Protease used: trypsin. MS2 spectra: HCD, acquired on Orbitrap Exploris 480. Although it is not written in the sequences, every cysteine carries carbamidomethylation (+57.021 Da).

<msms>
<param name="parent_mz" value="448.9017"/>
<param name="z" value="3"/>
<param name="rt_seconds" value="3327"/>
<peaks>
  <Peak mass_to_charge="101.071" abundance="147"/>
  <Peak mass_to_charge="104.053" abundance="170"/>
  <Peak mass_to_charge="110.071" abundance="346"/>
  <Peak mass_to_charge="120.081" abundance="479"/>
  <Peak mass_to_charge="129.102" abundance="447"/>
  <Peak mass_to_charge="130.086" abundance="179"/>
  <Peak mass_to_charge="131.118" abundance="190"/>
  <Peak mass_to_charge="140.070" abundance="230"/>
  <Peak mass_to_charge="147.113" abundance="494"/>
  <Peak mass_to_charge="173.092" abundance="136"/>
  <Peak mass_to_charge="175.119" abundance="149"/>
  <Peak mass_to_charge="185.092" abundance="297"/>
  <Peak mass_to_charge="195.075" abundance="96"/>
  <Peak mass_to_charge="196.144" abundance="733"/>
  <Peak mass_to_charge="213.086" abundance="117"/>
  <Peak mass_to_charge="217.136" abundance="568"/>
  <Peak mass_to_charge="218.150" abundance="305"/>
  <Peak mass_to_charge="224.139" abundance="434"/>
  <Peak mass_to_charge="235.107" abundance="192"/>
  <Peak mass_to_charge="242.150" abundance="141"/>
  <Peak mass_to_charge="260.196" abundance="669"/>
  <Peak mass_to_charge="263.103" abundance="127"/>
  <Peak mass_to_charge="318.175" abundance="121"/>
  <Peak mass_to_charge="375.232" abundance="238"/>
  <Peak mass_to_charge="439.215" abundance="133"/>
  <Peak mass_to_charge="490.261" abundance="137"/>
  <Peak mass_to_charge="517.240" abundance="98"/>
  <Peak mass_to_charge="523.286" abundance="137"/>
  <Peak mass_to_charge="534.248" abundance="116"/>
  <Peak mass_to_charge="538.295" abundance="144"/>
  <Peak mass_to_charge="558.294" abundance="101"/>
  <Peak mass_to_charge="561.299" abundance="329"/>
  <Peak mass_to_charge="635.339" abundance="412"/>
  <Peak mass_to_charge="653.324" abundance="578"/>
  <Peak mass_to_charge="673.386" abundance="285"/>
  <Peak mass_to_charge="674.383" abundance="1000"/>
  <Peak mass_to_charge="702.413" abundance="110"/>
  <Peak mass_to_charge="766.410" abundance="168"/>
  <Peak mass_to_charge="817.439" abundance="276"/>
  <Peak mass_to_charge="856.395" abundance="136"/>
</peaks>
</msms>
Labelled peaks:
  101.071 a1
  110.071 imm. H
  120.081 imm. F
  129.102 y1-H2O
  130.086 y1-NH3
  147.113 y1
  213.086 b2-NH3
  242.150 int(AGI)
  260.196 y2
  517.240 b5-H2O
  534.248 b11-H2O 2+
  558.294 y11 2+
  673.386 y7
Sequences that fit:
1. QTGTFHGAGIDLK (confidence 90%)
Chemical formula: C59H93N17O19
Precursor error: -0.1 ppm
Cleavages seen: 4 of 12
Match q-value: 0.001
Observed mass: 1343.683 Da